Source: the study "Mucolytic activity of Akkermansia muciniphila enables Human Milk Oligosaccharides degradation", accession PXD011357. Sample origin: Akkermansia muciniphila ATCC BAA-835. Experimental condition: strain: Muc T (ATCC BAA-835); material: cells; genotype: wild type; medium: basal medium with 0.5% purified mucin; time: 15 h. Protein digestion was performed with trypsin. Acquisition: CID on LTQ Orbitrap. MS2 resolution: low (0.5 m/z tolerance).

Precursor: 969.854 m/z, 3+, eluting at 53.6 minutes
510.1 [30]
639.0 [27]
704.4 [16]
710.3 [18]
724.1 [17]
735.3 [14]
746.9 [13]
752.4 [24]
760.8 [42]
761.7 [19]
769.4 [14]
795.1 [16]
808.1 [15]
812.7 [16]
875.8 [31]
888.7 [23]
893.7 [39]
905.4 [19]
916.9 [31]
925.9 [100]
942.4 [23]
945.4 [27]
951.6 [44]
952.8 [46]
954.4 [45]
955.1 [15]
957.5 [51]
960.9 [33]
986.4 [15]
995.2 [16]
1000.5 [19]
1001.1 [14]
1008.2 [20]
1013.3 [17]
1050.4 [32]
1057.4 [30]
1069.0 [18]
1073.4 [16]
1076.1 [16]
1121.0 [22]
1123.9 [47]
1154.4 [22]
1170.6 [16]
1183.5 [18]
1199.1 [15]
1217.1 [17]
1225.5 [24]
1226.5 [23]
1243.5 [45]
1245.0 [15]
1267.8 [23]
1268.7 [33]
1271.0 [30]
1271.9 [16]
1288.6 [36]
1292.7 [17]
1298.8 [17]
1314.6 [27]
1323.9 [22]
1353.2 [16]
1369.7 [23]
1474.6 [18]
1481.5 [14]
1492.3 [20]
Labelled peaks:
- 1000.5: y_9
- 1057.4: y_10
- 986.4: y_19++
- 1050.4: b_9
- 704.4: b_12++
- 760.8: b_13++
- 875.8: b_16++
- 925.9: b_17++
- 954.4: b_18++
- 1123.9: b_21++
- 1217.1: b_22++
- 1288.6: b_24++
- 1323.9: b_25++
Putative IDs:
1) LC(+57.02)VPDRPVIPFIIGDGTGPEIWAAASR (prob. 90%)
Formula: C132H207N35O37S
Theoretical neutral mass: 2906.5113 Da
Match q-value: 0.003
Protein match: Isocitrate dehydrogenase [NADP] (Amuc_1880, B2UN83)
Location: 22-48
Species: Akkermansia muciniphila
Order taken from the database: L1-V8, P10-I12, G14-G16, P19-I21, S26-R27